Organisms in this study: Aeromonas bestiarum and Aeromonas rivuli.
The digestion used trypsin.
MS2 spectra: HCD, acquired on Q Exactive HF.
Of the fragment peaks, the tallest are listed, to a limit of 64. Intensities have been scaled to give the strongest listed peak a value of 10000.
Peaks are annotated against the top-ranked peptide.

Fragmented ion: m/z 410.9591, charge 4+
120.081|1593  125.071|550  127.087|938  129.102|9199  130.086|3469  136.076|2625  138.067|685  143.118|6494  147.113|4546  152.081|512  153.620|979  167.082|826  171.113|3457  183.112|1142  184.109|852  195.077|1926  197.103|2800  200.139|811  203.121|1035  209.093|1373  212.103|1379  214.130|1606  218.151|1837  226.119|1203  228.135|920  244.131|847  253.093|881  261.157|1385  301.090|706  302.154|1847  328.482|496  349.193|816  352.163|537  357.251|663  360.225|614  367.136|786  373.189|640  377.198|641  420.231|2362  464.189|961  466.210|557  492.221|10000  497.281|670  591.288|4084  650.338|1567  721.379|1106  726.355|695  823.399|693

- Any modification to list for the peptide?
  No reportable modification.

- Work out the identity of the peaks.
  147.113 = y1 +K, 261.157 = y2 +N, 360.225 = y3 +V, 497.281 = y4 +H, 726.355 = y6 +ND, 214.130 = b2 +GR, 377.198 = b3 +Y, 492.221 = b4 +D, 591.288 = b5 +V, 129.102 = y1-H2O, 130.086 = y1-NH3, 244.131 = y2-NH3, 197.103 = b2-NH3, 184.109 = int(NP-CO), 200.139 = int(IN-CO), 212.103 = int(NP), 228.135 = int(IN), 253.093 = int(DH), 352.163 = int(DHV), 367.136 = int(NDH), 464.189 = int(PNDH), 136.076 = immonium Y

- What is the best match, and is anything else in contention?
  * GRYDVINPNDHVNK 99%

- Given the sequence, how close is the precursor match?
  The calculated value is m/z 410.9589, and the resulting error is +0.4 ppm.

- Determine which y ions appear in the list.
  y1, y2, y3, y4 and y6.

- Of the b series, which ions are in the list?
  b2, b3, b4 and b5.